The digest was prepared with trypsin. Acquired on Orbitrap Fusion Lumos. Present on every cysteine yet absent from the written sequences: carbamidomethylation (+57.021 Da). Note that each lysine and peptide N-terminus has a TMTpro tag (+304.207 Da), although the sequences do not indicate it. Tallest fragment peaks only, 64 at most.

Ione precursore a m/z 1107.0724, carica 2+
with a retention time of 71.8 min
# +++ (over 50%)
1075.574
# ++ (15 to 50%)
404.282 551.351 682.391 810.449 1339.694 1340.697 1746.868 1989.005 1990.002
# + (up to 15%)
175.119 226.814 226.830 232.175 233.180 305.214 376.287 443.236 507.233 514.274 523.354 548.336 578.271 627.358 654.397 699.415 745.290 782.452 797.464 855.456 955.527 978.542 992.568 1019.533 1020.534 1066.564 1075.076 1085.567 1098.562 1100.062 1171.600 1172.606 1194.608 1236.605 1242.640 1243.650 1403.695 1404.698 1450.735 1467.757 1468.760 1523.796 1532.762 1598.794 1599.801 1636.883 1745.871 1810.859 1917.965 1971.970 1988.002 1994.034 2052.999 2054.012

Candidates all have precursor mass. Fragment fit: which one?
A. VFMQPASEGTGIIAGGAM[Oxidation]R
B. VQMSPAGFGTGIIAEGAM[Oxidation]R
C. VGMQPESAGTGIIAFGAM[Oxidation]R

Answer: A (VFMQPASEGTGIIAGGAM[Oxidation]R).

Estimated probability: 0.99
Identified fragments: y1 at 175.119 | whole tag at 305.214 | a1 at 376.287 | b1 at 404.282 | y5-CH4SO at 443.236 | y5 at 507.233 | y6-CH4SO at 514.274 | a2 at 523.354 | b2 at 551.351 | y6 at 578.271 | y7-CH4SO at 627.358 | a3 at 654.397 | b3 at 682.391 | a4 at 782.452 | y9-CH4SO at 797.464 | b4 at 810.449 | y11-CH4SO at 955.527 | b6 at 978.542 | y11 at 1019.533 | y11 13C at 1020.534 | precursor-CH4SO++ at 1075.076 | precursor-NH3++ at 1098.562 | y13-CH4SO at 1171.600 | b8 at 1194.608 | y14-CH4SO at 1242.640 | y14-CH4SO 13C at 1243.650 | y15-CH4SO at 1339.694 | y15-CH4SO 13C at 1340.697 | y15 at 1403.695 | y15 13C at 1404.698 | y16-CH4SO at 1467.757 | y16-CH4SO 13C at 1468.760 | y17-CH4SO at 1598.794 | y17-CH4SO 13C at 1599.801 | y18-CH4SO at 1745.871